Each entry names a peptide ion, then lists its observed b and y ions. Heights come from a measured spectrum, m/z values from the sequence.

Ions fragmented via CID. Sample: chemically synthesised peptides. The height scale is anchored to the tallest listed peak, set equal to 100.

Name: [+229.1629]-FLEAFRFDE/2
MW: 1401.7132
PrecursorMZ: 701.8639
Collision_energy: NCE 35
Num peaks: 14
263.087 2 y2
377.239 7 b1
490.323 4 b2
497.290 13 b6^2
566.257 2 y4
570.824 3 b7^2
619.365 16 b3
628.337 100 b8^2
690.402 8 b4
713.325 1 y5
784.362 11 y6
837.471 5 b5
913.405 4 y7
1026.489 7 y8

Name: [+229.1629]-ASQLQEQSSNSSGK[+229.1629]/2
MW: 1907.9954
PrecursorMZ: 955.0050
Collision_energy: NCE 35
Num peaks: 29
301.207 6 b1
376.276 11 y1
388.239 15 b2
433.297 32 y2
516.298 56 b3
520.329 27 y3
607.361 100 y4
629.382 68 b4
697.360 1 y11^2
721.404 31 y5
757.441 65 b5
761.389 2 y12^2
804.905 5 y13^2
808.436 53 y6
886.483 98 b6
895.468 79 y7
1014.542 49 b7
1023.527 55 y8
1101.574 20 b8
1152.569 47 y9
1188.606 10 b9
1280.628 45 y10
1302.649 16 b10
1389.681 20 b11
1393.712 31 y11
1476.713 4 b12
1521.771 7 y12
1533.734 3 b13
1608.803 20 y13

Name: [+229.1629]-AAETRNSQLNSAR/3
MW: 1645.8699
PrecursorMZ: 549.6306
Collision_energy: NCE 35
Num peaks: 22
175.119 3 y1
301.207 2 b1
333.188 1 y3
372.244 4 b2
379.722 4 b5^2
388.206 1 y7^2
436.743 3 b6^2
447.231 4 y4
480.259 1 b7^2
501.287 43 b3
523.279 2 y9^2
560.315 4 y5
573.802 100 y10^2
600.830 3 b9^2
602.335 2 b4
657.852 8 b10^2
673.842 3 y12^2
688.374 3 y6
701.368 7 b11^2
736.886 11 b12^2
775.406 3 y7
889.449 3 y8

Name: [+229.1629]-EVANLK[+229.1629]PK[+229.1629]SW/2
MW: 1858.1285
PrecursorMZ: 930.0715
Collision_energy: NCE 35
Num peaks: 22
359.213 15 b1
458.281 14 b2
529.318 11 b3
552.352 4 y5^2
557.355 6 b6^2
608.895 3 y6^2
643.361 22 b4
649.387 3 y3
665.916 10 y7^2
701.435 9 y8^2
746.440 100 y4
750.969 20 y9^2
756.445 23 b5
784.511 23 b8^2
828.027 25 b9^2
1103.698 35 y5
1113.703 79 b6
1210.756 1 b7
1216.782 11 y6
1330.825 12 y7
1401.862 18 y8
1500.930 11 y9

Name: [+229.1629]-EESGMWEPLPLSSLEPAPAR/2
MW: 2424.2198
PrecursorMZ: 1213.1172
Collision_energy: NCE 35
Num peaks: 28
359.213 3 b1
488.255 9 b2
511.299 28 y5
575.287 7 b3
632.309 16 b4
640.341 2 y6
753.425 2 y7
763.349 31 b5
840.457 6 y8
927.489 10 y9
949.429 33 b6
1040.573 2 y10
1078.471 79 b7
1137.626 50 y11
1175.524 8 b8
1250.710 4 y12
1288.608 25 b9
1347.763 100 y13
1476.806 20 y14
1498.745 5 b11
1585.777 2 b12
1662.885 17 y15
1672.809 1 b13
1785.893 3 b14
1793.925 4 y16
1850.947 5 y17
1914.936 14 b15
1937.979 7 y18

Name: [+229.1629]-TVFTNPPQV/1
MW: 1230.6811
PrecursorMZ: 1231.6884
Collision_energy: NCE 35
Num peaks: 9
430.286 6 b2
440.250 13 y4
554.293 1 y5
577.355 12 b3
678.402 18 b4
792.445 100 b5
802.409 2 y7
889.498 17 b6
1114.609 14 b8

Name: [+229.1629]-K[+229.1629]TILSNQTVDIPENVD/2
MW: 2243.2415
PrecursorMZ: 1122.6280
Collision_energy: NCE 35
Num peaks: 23
347.156 2 y3
573.251 41 y5
587.428 5 b1
672.916 7 b8^2
686.336 11 y6
688.476 7 b2
722.450 3 b9^2
779.964 100 b10^2
801.560 7 b3
836.506 58 b11^2
885.032 8 b12^2
914.644 6 b4
949.554 15 b13^2
1001.676 9 b5
1056.109 6 b15^2
1115.719 1 b6
1243.580 5 y11
1330.612 2 y12
1344.825 3 b8
1443.696 9 y13
1558.921 13 b10
1657.828 2 y15
1672.005 31 b11

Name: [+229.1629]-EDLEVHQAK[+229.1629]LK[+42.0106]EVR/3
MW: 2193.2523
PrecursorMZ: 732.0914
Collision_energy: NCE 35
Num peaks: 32
274.187 22 y2
359.213 7 b1
403.230 3 y3
474.240 44 b2
476.750 5 b6^2
522.342 3 y6^2
540.780 13 b7^2
557.861 9 y7^2
573.336 7 y4
576.298 4 b8^2
587.324 8 b3
621.890 20 y8^2
686.420 8 y5
690.420 24 y9^2
716.366 35 b4
739.954 12 y10^2
754.927 17 b9^2
804.475 7 y11^2
811.469 11 b10^2
815.435 27 b5
861.017 79 y12^2
896.522 23 b11^2
918.531 21 y13^2
952.494 17 b6
961.043 100 b12^2
1010.578 32 b13^2
1043.677 5 y6
1080.552 3 b7
1114.715 10 y7
1151.589 3 b8
1242.773 5 y8
1379.832 2 y9

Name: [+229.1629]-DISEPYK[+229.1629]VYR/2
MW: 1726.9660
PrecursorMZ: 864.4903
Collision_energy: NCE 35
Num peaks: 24
338.182 1 y2
345.197 16 b1
437.251 2 y3
458.281 9 b2
527.816 13 y6^2
545.313 9 b3
592.337 2 y7^2
635.853 4 y8^2
646.369 13 b7^2
674.356 32 b4
692.395 100 y9^2
695.903 10 b8^2
771.409 1 b5
777.434 13 b9^2
794.509 3 y4
934.472 2 b6
957.572 2 y5
1054.625 56 y6
1183.667 7 y7
1270.699 19 y8
1291.730 3 b7
1383.783 13 y9
1390.798 3 b8
1553.862 7 b9

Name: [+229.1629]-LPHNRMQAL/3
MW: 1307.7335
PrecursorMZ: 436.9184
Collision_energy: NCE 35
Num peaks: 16
132.102 4 y1
203.139 4 y2
289.187 13 b3^2
331.198 1 y3
343.254 11 b1
346.208 6 b4^2
424.259 11 b5^2
440.307 7 b2
462.238 1 y4
483.751 1 y8^2
489.779 10 b6^2
553.808 69 b7^2
577.366 3 b3
589.327 100 b8^2
618.339 4 y5
732.382 15 y6

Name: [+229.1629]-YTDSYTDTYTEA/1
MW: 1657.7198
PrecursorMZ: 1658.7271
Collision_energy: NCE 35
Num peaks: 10
494.281 1 b2
609.308 36 b3
696.340 10 b4
859.404 17 b5
960.451 14 b6
1075.478 100 b7
1176.526 28 b8
1339.589 41 b9
1440.637 24 b10
1569.679 60 b11